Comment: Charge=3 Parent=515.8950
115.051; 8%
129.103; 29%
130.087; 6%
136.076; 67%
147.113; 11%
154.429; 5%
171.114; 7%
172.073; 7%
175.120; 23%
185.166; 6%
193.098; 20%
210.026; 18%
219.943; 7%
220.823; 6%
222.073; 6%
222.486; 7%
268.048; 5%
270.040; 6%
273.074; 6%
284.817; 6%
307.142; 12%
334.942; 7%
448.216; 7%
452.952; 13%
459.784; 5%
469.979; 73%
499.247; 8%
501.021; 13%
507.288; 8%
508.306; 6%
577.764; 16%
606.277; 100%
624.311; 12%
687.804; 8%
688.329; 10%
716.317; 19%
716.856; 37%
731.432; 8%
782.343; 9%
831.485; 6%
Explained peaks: y(1) +R = 175.120; y(4) +GSE = 448.216; y(8) = 782.343; y(11)++ +SER = 577.764; y(12)++ +G = 606.277; y(13)++ +Y = 687.804; y(14)++ +G = 716.317; b(2) +GG = 115.051; b(3) +G = 172.073; Imm-Y = 136.076
Assignment: GGGYGSERGGGYGSER
Probability: 0.90
Next best: n/a
Intensity explained: 42%; Backbone bonds with an ion: 7 of 15; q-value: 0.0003; Neutral mass: 1544.663 Da; Order taken from the database: S6-R8, G9-Y12, G13-E15

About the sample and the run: The biological source of the sample is Arabidopsis thaliana. Flowers ground in liquid nitrogen, lysed, anti-GFP or anti-FLAG magnetic microbead IP (μMACS), elution, trypsin digestion; nanoLC-MS/MS on EASY-nanoLC-1000 with Q Exactive Plus; Mascot/Proline, spectral counting. The protein sample was treated with trypsin for digestion.